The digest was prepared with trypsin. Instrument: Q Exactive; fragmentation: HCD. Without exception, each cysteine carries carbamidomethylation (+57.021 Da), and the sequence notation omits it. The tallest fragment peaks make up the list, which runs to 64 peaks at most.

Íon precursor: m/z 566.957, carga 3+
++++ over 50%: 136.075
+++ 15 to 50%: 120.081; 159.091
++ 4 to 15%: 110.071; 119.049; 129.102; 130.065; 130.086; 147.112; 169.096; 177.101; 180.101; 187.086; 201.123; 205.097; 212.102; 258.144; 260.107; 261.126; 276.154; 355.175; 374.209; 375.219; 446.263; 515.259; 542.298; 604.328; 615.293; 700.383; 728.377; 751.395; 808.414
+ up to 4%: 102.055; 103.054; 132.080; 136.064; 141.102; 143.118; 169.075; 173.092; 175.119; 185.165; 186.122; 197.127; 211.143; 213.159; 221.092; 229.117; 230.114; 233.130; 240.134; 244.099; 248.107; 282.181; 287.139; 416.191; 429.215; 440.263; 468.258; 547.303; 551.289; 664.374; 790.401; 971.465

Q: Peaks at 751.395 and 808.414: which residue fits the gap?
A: A residue mass of 57.021, that of glycine (G), matches the observed gap of 57.019.

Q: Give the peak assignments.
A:
147.112,y1 +K
276.154,y2 +E
375.219,y3 +V
446.263,y4 +A
547.303,y5 +T
604.328,y6 +G
751.395,y7 +F
808.414,y8 +G
261.126,b2 +LM(+15.99)
374.209,b3 +L
542.298,b5 +PA
728.377,b6 +W
129.102,y1-H2O
130.086,y1-NH3
258.144,y2-H2O
790.401,y8-H2O
197.127,b2-CH4SO
664.374,b6-CH4SO
233.130,a2
700.383,a6
141.102,int(PA-CO)
169.096,int(PA)
173.092,int(TA)
177.101,int(GF-CO)
201.123,int(VE-CO)
205.097,int(GF)
211.143,int(LP)
212.102,int(GTA-H2O)
221.092,int(YG)
229.117,int(VE)
230.114,int(GTA)
282.181,int(LPA)
355.175,int(PAW)
429.215,int(M(+15.99)LPA)
468.258,int(LPAW)
102.055,E immonium
120.081,F immonium
136.075,Y immonium
159.091,W immonium

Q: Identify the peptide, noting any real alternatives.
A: LM(+15.99)LPAWYGFGTAVEK
ID confidence: very strong, 99%
Other contenders: none

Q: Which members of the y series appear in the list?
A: y1, y2, y3, y4, y5, y6, y7 and y8.